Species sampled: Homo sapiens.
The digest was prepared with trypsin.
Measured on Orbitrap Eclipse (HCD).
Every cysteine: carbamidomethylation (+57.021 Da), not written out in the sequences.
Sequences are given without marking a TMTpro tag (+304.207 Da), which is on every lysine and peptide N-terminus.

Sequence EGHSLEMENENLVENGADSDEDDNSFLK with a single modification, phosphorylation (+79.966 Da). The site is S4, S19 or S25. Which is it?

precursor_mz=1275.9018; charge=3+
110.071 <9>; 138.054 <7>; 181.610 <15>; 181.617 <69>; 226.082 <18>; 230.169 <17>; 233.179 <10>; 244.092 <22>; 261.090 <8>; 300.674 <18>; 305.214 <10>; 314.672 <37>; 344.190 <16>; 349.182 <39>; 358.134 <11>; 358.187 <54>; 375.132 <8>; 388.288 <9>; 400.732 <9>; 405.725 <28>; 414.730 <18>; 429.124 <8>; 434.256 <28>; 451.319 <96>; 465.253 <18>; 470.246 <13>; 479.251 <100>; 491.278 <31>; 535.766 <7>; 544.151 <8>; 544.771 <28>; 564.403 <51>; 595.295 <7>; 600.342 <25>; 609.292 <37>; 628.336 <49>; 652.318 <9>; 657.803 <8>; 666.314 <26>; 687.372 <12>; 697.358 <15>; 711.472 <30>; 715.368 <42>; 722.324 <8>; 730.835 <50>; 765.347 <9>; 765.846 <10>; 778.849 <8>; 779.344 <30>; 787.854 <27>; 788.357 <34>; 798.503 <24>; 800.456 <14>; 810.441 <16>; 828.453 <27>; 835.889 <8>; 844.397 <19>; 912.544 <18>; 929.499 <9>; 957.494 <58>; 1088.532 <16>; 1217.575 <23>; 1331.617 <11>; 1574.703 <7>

The ion evidence from y4 at 798.503 and y5 at 912.544 matches a modified S19 and not a modification on S25. Compatible with b4^2+ at 358.187, b6^2+ at 479.251 and b6 at 957.494: S19. Not compatible: S4. Localized to S19: EGHSLEMENENLVENGADS[+79.9663]DEDDNSFLK.

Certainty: very high, 99%
Matched peaks: 110.07 (Imm-H) | 226.08 (int(EN-H2O)) | 244.09 (int(EN)) | 261.09 (int(EM)) | 305.21 (intact tag) | 314.67 (b3^2+) | 349.18 (b4-H2O^2+) | 358.13 (int(NEN)) | 358.19 (b4^2+) | 375.13 (int(MEN)) | 405.73 (b5-H2O^2+) | 414.73 (b5^2+) | 434.26 (b1) | 451.32 (y1) | 470.25 (b6-H2O^2+) | 479.25 (b6^2+) | 491.28 (b2) | 535.77 (b7-H2O^2+) | 544.77 (b7^2+) | 564.40 (y2) | 600.34 (a3) | 609.29 (b8^2+) | 628.34 (b3) | 657.80 (b9-NH3^2+) | 666.31 (b9^2+) | 687.37 (a4) | 697.36 (b4-H2O) | 711.47 (y3) | 715.37 (b4) | 722.32 (b10-NH3^2+) | 730.84 (b10^2+) | 778.85 (b11-H2O^2+) | 779.34 (b11-NH3^2+) | 787.85 (b11^2+) | 788.36 (b11^2+ isotope) | 798.50 (y4) | 800.46 (a5) | 810.44 (b5-H2O) | 828.45 (b5) | 835.89 (b12-NH3^2+) | 844.40 (b12^2+) | 912.54 (y5) | 929.50 (a6) | 957.49 (b6) | 1088.53 (b7) | 1217.58 (b8) | 1331.62 (b9) | 1574.70 (b11)